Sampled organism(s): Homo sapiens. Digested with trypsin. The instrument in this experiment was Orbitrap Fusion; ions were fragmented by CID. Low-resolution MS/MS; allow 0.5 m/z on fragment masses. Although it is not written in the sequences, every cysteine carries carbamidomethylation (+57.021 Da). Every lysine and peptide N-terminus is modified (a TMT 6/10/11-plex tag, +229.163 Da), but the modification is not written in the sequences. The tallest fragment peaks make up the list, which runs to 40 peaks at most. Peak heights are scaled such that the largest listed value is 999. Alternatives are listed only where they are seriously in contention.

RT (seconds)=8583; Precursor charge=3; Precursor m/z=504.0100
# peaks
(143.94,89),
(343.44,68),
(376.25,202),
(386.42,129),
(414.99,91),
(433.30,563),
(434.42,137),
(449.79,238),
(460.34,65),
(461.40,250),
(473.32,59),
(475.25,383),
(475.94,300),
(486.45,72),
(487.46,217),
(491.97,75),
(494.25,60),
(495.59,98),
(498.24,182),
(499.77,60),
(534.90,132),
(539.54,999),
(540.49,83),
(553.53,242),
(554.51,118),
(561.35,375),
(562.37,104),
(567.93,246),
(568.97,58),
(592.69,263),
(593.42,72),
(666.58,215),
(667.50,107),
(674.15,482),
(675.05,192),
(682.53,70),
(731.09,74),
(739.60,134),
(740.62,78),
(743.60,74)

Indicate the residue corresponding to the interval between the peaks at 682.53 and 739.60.
With a residue mass of 57.02, glycine (G) matches the gap of 57.07.

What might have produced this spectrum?
1. ILLLGPIGAGK [99%]

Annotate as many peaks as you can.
[(343.44, "b1"), (376.25, "y1"), (386.42, "y6^2"), (414.99, "y7^2"), (433.30, "y2"), (434.42, "y2 iso1"), (475.25, "b7^2"), (498.24, "precursor-18^3"), (539.54, "b9^2"), (561.35, "y4"), (562.37, "y4 iso1"), (567.93, "b10^2"), (682.53, "b4"), (739.60, "b5"), (740.62, "b5 iso1")]

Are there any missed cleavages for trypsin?
None present.